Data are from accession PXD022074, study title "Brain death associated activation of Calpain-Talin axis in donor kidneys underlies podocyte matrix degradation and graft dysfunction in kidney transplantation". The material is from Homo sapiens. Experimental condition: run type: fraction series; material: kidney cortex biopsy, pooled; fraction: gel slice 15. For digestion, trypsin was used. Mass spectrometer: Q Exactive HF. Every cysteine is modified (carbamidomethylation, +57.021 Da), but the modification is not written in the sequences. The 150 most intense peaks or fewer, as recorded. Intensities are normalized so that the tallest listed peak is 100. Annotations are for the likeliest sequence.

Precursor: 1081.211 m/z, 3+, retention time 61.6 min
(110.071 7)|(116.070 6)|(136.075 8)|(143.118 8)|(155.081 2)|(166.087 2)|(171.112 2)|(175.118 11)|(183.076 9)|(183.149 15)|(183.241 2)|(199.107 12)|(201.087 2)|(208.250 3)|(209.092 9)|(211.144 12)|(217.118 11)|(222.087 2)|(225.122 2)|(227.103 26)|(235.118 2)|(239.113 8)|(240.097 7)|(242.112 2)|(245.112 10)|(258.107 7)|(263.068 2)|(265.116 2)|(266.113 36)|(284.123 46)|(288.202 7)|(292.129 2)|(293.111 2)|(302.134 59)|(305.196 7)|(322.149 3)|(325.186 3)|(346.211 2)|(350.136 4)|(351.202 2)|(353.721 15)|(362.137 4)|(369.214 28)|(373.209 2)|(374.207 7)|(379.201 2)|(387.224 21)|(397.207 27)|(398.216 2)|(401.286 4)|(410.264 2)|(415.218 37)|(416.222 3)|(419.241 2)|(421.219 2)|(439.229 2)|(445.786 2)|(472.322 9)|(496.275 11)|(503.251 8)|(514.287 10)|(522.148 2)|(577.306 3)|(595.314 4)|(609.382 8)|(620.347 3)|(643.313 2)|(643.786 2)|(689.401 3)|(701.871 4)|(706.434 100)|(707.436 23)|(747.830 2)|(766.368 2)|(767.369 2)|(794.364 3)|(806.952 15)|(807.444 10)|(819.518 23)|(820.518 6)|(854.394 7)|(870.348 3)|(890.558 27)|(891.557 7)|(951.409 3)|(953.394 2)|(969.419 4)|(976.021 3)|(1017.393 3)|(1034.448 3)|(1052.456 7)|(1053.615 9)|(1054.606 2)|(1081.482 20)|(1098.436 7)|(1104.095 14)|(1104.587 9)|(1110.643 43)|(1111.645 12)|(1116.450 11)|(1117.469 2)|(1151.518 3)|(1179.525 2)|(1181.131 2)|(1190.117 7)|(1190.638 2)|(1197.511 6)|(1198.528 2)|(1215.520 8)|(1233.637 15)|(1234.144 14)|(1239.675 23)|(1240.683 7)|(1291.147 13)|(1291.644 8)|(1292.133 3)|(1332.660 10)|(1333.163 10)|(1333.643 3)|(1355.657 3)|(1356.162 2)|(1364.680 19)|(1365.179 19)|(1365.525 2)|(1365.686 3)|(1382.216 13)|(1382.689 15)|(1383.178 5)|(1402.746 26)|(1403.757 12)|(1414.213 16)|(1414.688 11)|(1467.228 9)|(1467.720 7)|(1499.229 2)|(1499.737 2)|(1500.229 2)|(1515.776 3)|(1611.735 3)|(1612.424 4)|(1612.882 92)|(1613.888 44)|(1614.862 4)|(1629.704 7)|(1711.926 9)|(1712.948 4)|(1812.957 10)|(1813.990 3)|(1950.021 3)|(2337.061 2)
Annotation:
* 175.118 = y1
* 288.202 = y2
* 401.286 = y3
* 472.322 = y4
* 609.382 = y5
* 305.196 = y5²⁺
* 706.434 = y6
* 353.721 = y6²⁺
* 819.518 = y7
* 410.264 = y7²⁺
* 890.558 = y8
* 445.786 = y8²⁺
* 1053.615 = y9
* 1110.643 = y10
* 1239.675 = y11
* 620.347 = y11²⁺
* 1402.746 = y12
* 701.871 = y12²⁺
* 1612.882 = y14
* 806.952 = y14²⁺
* 1711.926 = y15
* 1104.095 = y20²⁺
* 1190.117 = y22²⁺
* 1233.637 = y23²⁺
* 1291.147 = y24²⁺
* 1364.680 = y25²⁺
* 1414.213 = y26²⁺
* 245.112 = b2
* 302.134 = b3
* 415.218 = b4
* 514.287 = b5
* 689.401 = y6-NH3
* 1181.131 = y22-H2O²⁺
* 1355.657 = y25-H2O²⁺
* 227.103 = b2-H2O
* 284.123 = b3-H2O
* 397.207 = b4-H2O
* 496.275 = b5-H2O
* 643.313 = b6-H2O
* 1611.735 = b16-H2O
* 116.070 = a1
* 217.118 = a2
* 387.224 = a4
* 143.118 = internal GI-CO
* 171.112 = internal GI
* 183.149 = internal PI-CO
* 211.144 = internal PI
* 235.118 = internal PH
* 239.113 = internal TH
* 263.068 = internal M[+15.9949]D
* 265.116 = internal YE-CO
* 292.129 = internal GYA
* 293.111 = internal YE
* 350.136 = internal YEG
* 362.137 = internal VM[+15.9949]D
* 374.207 = internal PIY
* 419.241 = internal ALPH
* 439.229 = internal VTHT
* 503.251 = internal PIYE
* 110.071 = immonium H
* 136.075 = immonium Y
* 416.222 = b4+i
* 707.436 = y6+i
* 820.518 = y7+i
* 891.557 = y8+i
* 1104.587 = y20²⁺+i
* 1111.645 = y10+i
* 1234.144 = y23²⁺+i
* 1240.683 = y11+i
* 1291.644 = y24²⁺+i
* 1356.162 = y25-H2O²⁺+i
* 1365.179 = y25²⁺+i
* 1365.686 = y25²⁺+2i
* 1403.757 = y12+i
* 1613.888 = y14+i
Matches:
* [+42.0106]-TTGIVM[+15.9949]DSGDGVTHTVPIYEGYALPHAILR - 90%
PTMs: acetylation on the N-terminus and oxidation on M6
Explained intensity: 72%
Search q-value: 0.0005